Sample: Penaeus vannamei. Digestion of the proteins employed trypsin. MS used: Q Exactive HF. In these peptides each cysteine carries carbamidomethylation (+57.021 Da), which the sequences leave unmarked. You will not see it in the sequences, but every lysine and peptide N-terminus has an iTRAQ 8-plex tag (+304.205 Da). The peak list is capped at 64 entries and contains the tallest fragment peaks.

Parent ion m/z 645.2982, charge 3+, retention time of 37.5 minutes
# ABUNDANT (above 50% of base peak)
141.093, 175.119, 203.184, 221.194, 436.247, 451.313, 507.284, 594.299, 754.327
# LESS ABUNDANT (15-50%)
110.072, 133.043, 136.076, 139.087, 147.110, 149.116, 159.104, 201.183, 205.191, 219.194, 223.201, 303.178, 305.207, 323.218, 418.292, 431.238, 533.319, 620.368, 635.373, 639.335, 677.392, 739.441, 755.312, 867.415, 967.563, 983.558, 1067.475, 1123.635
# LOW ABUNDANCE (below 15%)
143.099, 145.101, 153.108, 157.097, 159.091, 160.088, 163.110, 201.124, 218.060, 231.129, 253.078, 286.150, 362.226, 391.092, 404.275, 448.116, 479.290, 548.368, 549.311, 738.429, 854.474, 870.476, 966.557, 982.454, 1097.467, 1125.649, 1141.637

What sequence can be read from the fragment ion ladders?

The precursor appears at m/z 645.2982 with charge 3+; its neutral mass is 1932.873 Da.

y ions read from the C-terminal end; the starting point is water plus a proton (19.018):
y1 175.119: +156.101 = R
y2 303.178: +128.059 = Q
y3 431.238: +128.060 = Q
y4 594.299: +163.061 = Y
y5 754.327: +160.028 = C(+57.02)
y6 867.415: +113.088 = L/I
y7 982.454: +115.039 = D
y8 1097.467: +115.013 = D
Gap between the last y ion and the whole peptide (MH+): 836.41 = a stretch that the mass alone does not identify

Series: b; read from: N-terminus; start: a proton (1.007):
b1 436.247: +435.240 = M with the terminal +304.21
b2 507.284: +71.037 = A
b3 620.368: +113.084 = L/I
b4 677.392: +57.024 = G
b(n) 1067.475: +390.083 = a stretch that the mass alone does not identify

b 677.392 plus y 1097.467 differs from the neutral mass plus two protons by 160.03 = C(+57.02)

So the match is MALGCDDLCYQQR, and its mass works out to 1932.880 Da. The mass differences alone cannot distinguish L from I.

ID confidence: 99%
Peak annotations: y1 175.119; y2 303.178; y3 431.238; y4 594.299; y5 754.327; y6 867.415; y7 982.454; y8 1097.467; b1 436.247; b2 507.284; b3 620.368; b4 677.392; b7 1067.475; y2-17 286.150; a2 479.290; CDD internal 391.092; GCDD internal 448.116; immonium C(cam) 133.043; immonium Y 136.076